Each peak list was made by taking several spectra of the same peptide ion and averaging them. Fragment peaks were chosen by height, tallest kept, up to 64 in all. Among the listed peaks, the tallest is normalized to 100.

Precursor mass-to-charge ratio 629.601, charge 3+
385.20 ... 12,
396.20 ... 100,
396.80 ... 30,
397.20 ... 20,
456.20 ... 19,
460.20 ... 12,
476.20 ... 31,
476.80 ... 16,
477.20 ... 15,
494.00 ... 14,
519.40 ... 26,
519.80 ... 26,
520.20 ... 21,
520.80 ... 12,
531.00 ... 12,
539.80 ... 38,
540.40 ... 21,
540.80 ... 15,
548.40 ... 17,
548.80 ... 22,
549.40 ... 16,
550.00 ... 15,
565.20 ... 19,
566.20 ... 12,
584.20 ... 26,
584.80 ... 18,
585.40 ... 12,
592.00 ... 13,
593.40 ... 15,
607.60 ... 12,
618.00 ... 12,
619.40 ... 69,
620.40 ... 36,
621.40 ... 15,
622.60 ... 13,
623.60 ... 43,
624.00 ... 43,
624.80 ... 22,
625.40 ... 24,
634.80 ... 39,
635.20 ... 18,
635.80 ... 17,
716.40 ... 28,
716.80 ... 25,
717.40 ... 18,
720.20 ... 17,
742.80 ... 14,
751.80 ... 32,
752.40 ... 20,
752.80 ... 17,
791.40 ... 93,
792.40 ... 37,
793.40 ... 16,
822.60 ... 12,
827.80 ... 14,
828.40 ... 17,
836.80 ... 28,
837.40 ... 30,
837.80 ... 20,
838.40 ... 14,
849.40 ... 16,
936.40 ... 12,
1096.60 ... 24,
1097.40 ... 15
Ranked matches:
1. DVGLAYTESC[Carbamidomethyl]PEC[Carbamidomethyl]TER [99%]
Formula: C76H119N21O31S2; Matched intensity: 47%; Cleavages seen: 8 of 15
Peak identities:
| m/z | ion |
|---|---|
| 385.20 | b4 |
| 396.20 | y6^2+ |
| 456.20 | b5 |
| 476.20 | y7^2+ |
| 519.80 | y8^2+ |
| 539.80 | b10-H2O^2+ |
| 548.80 | b10^2+ |
| 565.20 | y4 |
| 584.20 | y9^2+ |
| 619.40 | b6 |
| 620.40 | b6 isotope |
| 624.00 | parent-H2O^3+ |
| 634.80 | y10^2+ |
| 716.40 | y11^2+ |
| 751.80 | y12^2+ |
| 791.40 | y6 |
| 849.40 | b8 |
| 936.40 | b9 |
| 1096.60 | b10 |
| 1097.40 | b10 isotope |

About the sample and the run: This sample is of Danio rerio origin. The peptide ions were fragmented by CID. The fragment scans are low resolution (about ±0.5 m/z).